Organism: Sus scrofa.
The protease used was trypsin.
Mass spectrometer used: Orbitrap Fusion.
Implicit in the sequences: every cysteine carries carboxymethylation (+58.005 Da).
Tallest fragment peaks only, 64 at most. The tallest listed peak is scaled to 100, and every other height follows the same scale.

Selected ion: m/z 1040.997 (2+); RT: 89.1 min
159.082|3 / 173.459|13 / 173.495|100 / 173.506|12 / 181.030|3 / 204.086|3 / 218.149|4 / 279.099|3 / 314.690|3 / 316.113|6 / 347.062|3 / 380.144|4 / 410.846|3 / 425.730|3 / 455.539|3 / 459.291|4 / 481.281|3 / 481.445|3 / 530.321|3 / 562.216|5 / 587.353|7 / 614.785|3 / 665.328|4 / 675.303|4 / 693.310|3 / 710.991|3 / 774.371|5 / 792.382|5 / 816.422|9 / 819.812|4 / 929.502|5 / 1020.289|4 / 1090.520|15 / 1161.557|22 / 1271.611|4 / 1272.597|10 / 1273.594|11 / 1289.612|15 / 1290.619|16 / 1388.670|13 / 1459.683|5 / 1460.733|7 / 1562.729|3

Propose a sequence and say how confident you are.
LTYDEAVQACLNDGAQIAK [99%]

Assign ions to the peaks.
1161.56 -> y11 | 1290.62 -> y12 isotope | 1090.52 -> y10 | 1289.61 -> y12 | 1388.67 -> y13 | 1273.59 -> y12-NH3 isotope | 1272.60 -> y12-NH3 | 816.42 -> y8 | 587.35 -> y6 | 316.11 -> internal-DEA | 774.37 -> b7-H2O | 792.38 -> b7 | 929.50 -> y9 | 459.29 -> y4 | 675.30 -> b6-H2O | 380.14 -> internal-TYD | 218.15 -> y2 | 1271.61 -> y12-H2O | 693.31 -> b6

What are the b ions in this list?
b6 and b7.

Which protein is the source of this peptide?
Hyaluronan and proteoglycan link protein 1 (HAPLN1, P10859), residues 270 to 288.

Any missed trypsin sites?
None.

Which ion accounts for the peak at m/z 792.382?
The signal at m/z 792.382 corresponds to b7, namely the first 7 residues (LTYDEAV), charge 1+.